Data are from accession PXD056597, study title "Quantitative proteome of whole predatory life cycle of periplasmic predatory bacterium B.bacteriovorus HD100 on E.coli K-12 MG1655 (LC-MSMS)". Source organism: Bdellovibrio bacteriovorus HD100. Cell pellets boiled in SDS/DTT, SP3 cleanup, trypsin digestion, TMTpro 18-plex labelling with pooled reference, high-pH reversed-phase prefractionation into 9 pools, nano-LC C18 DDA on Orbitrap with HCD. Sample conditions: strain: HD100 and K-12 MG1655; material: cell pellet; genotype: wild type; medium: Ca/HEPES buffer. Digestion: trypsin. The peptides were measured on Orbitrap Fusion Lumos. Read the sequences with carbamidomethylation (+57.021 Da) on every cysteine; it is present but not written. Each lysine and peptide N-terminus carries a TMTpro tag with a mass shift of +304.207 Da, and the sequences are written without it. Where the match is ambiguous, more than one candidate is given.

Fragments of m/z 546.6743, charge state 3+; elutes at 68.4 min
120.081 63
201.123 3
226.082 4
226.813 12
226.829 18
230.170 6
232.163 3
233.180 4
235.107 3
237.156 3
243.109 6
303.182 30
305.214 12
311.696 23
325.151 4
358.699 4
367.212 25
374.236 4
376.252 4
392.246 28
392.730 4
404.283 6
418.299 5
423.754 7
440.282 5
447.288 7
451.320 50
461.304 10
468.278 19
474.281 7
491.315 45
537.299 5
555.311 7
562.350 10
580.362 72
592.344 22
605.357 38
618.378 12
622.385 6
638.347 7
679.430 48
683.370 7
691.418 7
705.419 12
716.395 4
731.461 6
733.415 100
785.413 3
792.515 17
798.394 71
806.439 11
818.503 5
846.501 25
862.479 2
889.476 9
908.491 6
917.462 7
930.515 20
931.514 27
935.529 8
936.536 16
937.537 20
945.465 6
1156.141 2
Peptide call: SVNQLLVEK
Conf.: very strong
Close rivals: none in contention
Modified residues: only the fixed ones | Chemical formula: C61[13C]14H130N14[15N]4O21 | Explained intensity: 45% | Bonds covered: 8 of 8 | Protein match: Uncharacterized protein (Bd3066, Q6MIT2) | Protein positions: 203-211 | Organism: Bdellovibrio bacteriovorus | Observed mass: 1637.001 Da | Order not fixed by the main ion series: none
Fragment matches:
733.415,b4
580.362,y2
451.320,y1
679.430,y3
491.315,b2
605.357,b3
392.246,b1
846.501,b5
792.515,y4
705.419,a4
305.214,whole tag
562.350,y2-H2O
243.109,internal NQ
818.503,a5
716.395,b4-NH3